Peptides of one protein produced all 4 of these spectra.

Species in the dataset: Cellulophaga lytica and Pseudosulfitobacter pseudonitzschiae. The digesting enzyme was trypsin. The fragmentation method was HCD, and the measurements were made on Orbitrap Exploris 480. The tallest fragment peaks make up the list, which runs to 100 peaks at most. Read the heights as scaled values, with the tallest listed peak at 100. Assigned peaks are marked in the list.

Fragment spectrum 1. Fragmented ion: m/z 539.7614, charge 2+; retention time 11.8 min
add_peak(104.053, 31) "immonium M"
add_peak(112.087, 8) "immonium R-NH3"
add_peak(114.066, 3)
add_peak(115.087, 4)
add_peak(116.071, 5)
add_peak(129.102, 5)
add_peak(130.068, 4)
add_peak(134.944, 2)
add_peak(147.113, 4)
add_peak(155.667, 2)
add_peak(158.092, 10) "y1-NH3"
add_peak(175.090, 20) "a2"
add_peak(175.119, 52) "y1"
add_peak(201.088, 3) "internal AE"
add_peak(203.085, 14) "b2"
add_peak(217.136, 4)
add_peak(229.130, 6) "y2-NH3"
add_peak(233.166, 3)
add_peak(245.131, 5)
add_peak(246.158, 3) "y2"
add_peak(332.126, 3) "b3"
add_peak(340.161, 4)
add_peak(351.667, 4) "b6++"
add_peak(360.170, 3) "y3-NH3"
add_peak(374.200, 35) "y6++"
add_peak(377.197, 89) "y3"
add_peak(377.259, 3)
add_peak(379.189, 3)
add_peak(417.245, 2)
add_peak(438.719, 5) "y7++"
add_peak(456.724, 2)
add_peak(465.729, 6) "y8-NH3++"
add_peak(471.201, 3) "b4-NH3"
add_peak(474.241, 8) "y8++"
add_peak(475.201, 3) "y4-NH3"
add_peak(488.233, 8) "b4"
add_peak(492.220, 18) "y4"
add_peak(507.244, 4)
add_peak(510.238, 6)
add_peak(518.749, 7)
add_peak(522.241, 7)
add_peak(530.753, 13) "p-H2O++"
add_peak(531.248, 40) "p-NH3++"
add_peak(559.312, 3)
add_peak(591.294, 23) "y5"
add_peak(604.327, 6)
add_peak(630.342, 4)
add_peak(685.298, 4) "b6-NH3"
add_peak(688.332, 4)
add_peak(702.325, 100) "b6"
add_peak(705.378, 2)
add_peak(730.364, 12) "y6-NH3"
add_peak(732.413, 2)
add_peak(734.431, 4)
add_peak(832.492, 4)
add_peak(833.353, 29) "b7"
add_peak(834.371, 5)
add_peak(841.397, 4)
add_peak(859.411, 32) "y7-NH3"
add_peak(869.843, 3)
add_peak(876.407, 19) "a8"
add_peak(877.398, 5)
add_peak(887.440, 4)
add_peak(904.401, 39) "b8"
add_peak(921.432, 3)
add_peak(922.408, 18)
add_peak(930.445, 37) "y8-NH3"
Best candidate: MAERVDMAR (very high)

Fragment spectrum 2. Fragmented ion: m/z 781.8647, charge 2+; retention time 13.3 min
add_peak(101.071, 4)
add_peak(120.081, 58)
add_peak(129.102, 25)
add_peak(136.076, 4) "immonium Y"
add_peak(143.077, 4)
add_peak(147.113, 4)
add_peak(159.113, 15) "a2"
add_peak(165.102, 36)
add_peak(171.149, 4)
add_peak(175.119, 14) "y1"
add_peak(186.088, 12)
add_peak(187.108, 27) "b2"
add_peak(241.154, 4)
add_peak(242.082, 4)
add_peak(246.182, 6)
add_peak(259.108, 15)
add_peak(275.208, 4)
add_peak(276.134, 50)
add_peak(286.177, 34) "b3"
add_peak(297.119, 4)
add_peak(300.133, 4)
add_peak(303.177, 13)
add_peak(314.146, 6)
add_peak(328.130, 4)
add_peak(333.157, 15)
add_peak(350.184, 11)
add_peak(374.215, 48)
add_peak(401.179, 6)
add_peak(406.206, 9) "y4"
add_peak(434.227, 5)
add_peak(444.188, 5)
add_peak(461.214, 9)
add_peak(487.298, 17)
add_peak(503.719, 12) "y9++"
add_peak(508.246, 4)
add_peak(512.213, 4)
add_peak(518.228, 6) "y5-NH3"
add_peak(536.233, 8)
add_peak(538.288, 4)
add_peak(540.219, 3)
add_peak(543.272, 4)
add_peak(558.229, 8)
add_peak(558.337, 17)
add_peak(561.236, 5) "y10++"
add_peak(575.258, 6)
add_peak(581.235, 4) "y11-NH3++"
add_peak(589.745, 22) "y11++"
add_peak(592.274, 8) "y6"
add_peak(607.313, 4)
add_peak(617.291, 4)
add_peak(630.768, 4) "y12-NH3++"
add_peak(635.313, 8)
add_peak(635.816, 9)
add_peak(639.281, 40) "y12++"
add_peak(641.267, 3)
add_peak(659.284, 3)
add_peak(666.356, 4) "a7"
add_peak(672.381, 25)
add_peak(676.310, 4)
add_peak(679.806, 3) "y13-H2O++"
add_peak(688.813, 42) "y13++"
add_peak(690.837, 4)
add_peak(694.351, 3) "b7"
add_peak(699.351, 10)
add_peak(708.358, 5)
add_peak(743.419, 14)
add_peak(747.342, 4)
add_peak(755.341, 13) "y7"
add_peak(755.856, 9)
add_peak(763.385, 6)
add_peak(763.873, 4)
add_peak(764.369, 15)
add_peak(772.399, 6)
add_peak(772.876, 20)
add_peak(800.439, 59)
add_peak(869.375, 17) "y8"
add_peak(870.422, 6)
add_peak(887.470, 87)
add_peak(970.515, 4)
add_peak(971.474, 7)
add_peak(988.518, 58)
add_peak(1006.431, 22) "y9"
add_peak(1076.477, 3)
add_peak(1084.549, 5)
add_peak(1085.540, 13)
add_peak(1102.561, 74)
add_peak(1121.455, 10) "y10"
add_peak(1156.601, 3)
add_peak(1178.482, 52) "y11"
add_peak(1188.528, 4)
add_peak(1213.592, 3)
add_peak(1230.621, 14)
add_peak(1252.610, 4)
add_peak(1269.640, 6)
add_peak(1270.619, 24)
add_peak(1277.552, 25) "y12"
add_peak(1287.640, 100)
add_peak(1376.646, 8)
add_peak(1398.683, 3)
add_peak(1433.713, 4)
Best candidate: SVVVGDHNYGEGSSR (very high)
Probable second peptide in the scan: FQGQNTSGANAIAQR [z=2] - b2 276.134, y2 303.177, b3 333.157, y3 374.215, b4 461.214, y4 487.298, y5 558.337, b5 575.258, y6 672.381, b6 676.310, y7 743.419, y8 800.439, y9 887.470, y10 988.518, b11 1076.477, y11 1102.561, y12 1230.621, y13 1287.640

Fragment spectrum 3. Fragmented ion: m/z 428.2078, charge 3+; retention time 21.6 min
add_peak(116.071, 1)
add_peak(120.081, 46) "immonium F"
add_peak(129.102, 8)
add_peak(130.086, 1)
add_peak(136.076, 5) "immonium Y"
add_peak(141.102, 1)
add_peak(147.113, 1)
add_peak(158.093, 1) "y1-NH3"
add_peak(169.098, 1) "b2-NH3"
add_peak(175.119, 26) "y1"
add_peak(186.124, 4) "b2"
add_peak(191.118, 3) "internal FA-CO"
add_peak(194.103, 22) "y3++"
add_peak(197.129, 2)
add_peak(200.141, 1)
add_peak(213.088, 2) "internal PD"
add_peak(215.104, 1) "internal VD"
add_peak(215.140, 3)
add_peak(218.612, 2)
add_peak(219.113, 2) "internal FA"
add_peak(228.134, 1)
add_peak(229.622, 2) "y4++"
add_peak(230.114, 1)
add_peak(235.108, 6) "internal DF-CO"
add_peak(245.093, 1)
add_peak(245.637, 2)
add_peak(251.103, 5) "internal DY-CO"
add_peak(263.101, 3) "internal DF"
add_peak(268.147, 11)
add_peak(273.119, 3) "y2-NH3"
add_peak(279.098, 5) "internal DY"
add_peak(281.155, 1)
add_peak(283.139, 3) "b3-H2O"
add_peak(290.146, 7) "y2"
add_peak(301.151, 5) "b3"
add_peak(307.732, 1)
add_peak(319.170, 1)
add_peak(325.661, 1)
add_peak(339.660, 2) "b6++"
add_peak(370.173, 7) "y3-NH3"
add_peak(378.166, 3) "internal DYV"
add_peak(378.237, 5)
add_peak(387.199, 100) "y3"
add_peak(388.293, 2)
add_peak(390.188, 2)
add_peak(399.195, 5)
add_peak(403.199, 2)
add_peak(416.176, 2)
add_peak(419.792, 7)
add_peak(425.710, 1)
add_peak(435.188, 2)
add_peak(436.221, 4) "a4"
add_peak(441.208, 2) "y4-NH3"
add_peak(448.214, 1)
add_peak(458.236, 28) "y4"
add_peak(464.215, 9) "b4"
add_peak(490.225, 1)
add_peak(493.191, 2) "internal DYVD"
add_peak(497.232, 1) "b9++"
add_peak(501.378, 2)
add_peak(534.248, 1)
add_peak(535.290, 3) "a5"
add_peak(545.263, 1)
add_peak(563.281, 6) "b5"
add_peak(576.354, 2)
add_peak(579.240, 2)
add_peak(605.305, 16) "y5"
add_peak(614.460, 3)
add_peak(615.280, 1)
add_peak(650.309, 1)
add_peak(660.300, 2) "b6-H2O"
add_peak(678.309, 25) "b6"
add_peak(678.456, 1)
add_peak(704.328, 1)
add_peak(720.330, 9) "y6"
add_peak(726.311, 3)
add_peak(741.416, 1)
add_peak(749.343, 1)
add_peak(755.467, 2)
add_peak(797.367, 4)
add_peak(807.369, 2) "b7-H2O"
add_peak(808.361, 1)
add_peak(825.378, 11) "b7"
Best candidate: GKDYVDFAPDR (very high)

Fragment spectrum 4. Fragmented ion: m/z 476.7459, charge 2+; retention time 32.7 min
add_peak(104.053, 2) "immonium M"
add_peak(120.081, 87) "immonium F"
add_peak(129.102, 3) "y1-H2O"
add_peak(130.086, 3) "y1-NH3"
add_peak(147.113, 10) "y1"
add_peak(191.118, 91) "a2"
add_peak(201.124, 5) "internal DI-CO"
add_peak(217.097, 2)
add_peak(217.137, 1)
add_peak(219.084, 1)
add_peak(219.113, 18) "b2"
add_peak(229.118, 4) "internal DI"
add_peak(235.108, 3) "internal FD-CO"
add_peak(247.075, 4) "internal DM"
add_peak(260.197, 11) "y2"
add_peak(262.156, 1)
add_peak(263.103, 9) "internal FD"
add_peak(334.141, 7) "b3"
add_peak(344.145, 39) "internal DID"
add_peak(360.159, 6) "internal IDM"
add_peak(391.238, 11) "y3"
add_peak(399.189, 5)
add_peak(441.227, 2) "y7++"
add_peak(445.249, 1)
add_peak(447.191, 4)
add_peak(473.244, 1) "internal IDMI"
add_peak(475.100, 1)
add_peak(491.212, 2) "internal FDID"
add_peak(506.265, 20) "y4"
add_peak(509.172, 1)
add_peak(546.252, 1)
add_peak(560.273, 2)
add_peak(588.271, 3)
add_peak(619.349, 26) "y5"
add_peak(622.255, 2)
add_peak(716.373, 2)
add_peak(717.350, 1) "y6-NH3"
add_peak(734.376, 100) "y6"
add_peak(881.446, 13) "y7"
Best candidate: AFDIDMIK (very high)

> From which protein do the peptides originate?
Aconitate hydratase A (Celly_0466, F0R9H9, Cellulophaga lytica).

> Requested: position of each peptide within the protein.
AFDIDMIK (2-9), MAERVDMAR (15-23), GKDYVDFAPDR (53-63), SVVVGDHNYGEGSSR (631-645).

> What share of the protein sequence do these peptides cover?
6% coverage, from 43 of 755 residues.